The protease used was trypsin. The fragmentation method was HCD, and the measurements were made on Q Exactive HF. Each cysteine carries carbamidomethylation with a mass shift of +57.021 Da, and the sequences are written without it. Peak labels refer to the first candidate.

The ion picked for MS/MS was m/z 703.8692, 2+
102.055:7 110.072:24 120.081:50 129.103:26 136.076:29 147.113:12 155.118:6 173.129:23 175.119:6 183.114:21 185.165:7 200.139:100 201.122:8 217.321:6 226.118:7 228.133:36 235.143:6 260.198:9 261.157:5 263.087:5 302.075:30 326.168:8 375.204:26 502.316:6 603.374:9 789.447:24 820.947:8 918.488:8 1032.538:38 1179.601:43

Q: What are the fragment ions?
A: y1 (147.113); y2 (260.198); y4 (502.316); y5 (603.374); y6 (789.447); y7 (918.488); y8 (1032.538); y9 (1179.601); b2 (228.133); b3 (375.204); y1-H2O (129.103); a2 (200.139); immonium E (102.055); immonium F (120.081)

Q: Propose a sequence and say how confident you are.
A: NLFNEWTLELK (99%)

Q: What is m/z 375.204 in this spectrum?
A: The ion b3 gives the peak at m/z 375.204; it corresponds to the first 3 residues (NLF), charge 1+.

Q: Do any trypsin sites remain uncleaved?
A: Missed cleavages: none.